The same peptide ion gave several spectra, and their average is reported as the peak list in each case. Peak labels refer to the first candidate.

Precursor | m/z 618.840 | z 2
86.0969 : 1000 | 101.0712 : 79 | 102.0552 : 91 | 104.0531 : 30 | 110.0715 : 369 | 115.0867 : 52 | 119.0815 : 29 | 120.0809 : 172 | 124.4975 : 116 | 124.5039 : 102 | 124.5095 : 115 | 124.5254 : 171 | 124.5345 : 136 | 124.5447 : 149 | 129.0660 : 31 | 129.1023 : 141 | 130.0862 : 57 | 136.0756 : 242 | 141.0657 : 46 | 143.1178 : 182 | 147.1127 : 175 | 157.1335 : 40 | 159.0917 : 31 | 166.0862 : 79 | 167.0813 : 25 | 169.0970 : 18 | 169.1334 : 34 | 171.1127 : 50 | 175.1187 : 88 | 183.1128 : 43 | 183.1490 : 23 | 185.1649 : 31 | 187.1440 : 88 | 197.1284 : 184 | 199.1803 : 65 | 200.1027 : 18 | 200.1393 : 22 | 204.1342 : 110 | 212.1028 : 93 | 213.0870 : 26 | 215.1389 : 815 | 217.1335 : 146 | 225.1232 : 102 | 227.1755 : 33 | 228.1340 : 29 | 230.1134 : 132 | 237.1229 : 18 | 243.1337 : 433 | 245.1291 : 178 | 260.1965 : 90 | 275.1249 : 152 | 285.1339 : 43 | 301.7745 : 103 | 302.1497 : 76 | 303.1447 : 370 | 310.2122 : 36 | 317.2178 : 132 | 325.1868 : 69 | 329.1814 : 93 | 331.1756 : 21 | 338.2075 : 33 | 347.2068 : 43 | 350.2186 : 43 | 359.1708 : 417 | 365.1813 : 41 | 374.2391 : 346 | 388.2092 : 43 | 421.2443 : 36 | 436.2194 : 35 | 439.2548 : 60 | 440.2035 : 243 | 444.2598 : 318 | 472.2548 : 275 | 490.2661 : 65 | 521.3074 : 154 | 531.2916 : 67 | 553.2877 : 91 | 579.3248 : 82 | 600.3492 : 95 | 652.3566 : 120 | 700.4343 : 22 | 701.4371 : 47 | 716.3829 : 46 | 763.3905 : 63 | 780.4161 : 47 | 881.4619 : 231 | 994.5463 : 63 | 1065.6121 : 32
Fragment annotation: 166.0862 is y1 +F | 303.1447 is y2 +H | 440.2035 is y3 +H | 553.2877 is y4 +I | 652.3566 is y5 +V | 780.4161 is y6 +Q | 881.4619 is y7 +T | 994.5463 is y8 +I | 243.1337 is b2 +EL | 285.1339 is y2-H2O | 763.3905 is y6-NH3 | 225.1232 is b2-H2O | 338.2075 is b3-H2O | 439.2548 is b4-H2O | 102.0552 is a1 | 215.1389 is a2 | 199.1803 is internal LI-CO | 200.1393 is internal QV-CO | 212.1028 is internal TQ-H2O | 227.1755 is internal LI | 228.1340 is internal QV | 230.1134 is internal TQ | 275.1249 is internal HH | 329.1814 is internal TQV | 350.2186 is internal VIH | 388.2092 is internal IHH | 86.0969 is imm. L/I | 101.0712 is imm. Q | 110.0715 is imm. H | 120.0809 is imm. F
Shortlist: {"ELITQVIHHF": "99%"}
Elemental formula: C58H89N15O15
Calculated mass: 1235.6663 Da
Matched intensity: 48%
Protein's organism: Escherichia coli

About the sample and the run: In terms of species, the sample is from Escherichia coli. Fragment ions were generated by HCD.